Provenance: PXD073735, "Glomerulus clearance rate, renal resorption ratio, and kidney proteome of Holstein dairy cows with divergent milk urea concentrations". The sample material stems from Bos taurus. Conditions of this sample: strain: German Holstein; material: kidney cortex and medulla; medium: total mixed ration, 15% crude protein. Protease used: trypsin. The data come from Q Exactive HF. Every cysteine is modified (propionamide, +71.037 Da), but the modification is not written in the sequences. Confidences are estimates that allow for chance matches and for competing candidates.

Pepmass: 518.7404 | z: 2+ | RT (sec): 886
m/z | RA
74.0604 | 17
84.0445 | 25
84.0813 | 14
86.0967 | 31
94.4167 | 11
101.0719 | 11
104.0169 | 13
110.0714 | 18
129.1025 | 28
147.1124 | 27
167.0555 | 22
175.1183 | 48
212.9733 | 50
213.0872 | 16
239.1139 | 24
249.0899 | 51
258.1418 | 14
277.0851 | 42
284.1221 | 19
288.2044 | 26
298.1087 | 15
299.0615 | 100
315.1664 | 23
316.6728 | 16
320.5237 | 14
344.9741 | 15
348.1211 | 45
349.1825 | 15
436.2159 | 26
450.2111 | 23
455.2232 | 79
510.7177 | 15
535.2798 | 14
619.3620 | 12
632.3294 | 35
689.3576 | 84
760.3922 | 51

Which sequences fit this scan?
* M(ox)EAGPVSSSR (0.99)

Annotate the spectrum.
84.0445  Imm-E-H2O
175.1183  y1
213.0872  b2-CH4SO
249.0899  a2
277.0851  b2
284.1221  b3-CH4SO
316.6728  y6^2
348.1211  b3
349.1825  y3
436.2159  y4
535.2798  y5
632.3294  y6
689.3576  y7
760.3922  y8

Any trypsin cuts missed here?
None.

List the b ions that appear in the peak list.
b2 and b3.

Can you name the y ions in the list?
y1, y3, y4, y5, y6, y7 and y8.